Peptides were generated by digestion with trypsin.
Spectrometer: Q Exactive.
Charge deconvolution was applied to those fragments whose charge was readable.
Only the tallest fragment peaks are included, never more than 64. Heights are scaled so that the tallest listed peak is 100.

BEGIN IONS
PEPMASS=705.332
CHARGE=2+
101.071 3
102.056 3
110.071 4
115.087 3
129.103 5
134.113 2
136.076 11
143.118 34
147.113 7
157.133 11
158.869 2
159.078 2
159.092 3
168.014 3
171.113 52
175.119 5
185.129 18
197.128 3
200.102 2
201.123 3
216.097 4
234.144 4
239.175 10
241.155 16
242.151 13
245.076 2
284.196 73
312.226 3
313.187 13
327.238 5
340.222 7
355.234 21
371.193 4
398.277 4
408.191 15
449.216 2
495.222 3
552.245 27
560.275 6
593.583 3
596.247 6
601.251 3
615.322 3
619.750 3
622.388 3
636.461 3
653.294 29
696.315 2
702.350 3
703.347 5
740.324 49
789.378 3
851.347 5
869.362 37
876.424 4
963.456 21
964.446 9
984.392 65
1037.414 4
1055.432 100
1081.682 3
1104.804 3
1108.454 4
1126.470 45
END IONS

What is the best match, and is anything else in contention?
1. GLLAADESTGSC(pam)SK: strong, 90%

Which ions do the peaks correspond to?
147.113 → y1 +K
234.144 → y2 +S
408.191 → y3 +C(pam)
495.222 → y4 +S
552.245 → y5 +G
653.294 → y6 +T
740.324 → y7 +S
869.362 → y8 +E
984.392 → y9 +D
1055.432 → y10 +A
1126.470 → y11 +A
171.113 → b2 +GL
284.196 → b3 +L
355.234 → b4 +A
129.103 → y1-18
1037.414 → y10-18
1108.454 → y11-18
143.118 → a2
327.238 → a4
157.133 → internal LA-28
159.078 → internal TG
185.129 → internal LA
245.076 → internal DE
371.193 → internal LAAD
102.056 → imm E

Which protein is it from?
Fructose-bisphosphate aldolase, glycosomal (ALD, P07752), residues 39 to 52.

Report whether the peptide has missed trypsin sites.
No missed sites.

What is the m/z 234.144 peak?
What appears at m/z 234.144 is y2, namely the last 2 residues (SK), charge 1+.

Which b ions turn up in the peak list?
b2, b3 and b4.